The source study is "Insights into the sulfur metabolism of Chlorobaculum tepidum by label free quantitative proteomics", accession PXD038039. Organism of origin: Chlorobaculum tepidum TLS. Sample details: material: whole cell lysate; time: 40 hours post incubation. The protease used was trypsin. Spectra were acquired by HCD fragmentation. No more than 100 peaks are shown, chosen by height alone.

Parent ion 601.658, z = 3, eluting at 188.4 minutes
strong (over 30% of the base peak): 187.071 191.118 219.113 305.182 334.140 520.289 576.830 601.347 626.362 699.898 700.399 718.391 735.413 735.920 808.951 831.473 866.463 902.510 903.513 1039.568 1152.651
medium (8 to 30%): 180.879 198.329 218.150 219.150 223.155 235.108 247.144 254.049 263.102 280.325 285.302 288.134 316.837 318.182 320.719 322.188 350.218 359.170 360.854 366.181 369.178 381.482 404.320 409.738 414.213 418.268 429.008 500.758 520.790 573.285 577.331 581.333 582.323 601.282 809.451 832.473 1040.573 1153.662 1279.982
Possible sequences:
- ADFAFVLHALHYLSAK, probability 99%
Chemical formula: C87H127N21O21
Matched intensity: 78%
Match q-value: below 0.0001
From protein: site-specific DNA-methyltransferase (adenine-specific) (hsdM-2, Q8KBA8)
Location: 333-348
Taxon: Chlorobaculum tepidum
Order not shown by the fragments: A15-K16
Fragment assignments: 902.510 (y(8)), 334.140 (b(3)), 699.898 (y(12)++), 700.399 (y(12)++ iso1), 219.113 (int FA), 735.413 (y(13)++), 1152.651 (y(10)), 1039.568 (y(9)), 576.830 (y(10)++), 520.289 (y(9)++), 718.391 (y(6)), 808.951 (y(14)++), 305.182 (y(3)), 735.920 (y(13)++ iso1), 187.071 (b(2)), 191.118 (int FA-CO), 866.463 (y(15)++), 831.473 (y(7)), 903.513 (y(8) iso1), 626.362 (y(11)++), 1040.573 (y(9) iso1), 809.451 (y(14)++ iso1), 366.181 (int FAF), 247.144 (int FV), 1153.662 (y(10) iso1), 219.150 (int FV-CO), 520.790 (y(9)++ iso1), 235.108 (int DF-CO), 581.333 (y(5)), 218.150 (y(2)), 318.182 (int AFV), 263.102 (int DF), 832.473 (y(7) iso1), 418.268 (y(4)), 577.331 (y(10)++ iso1), 350.218 (int VLH), 414.213 (int LHY), 322.188 (int LHA)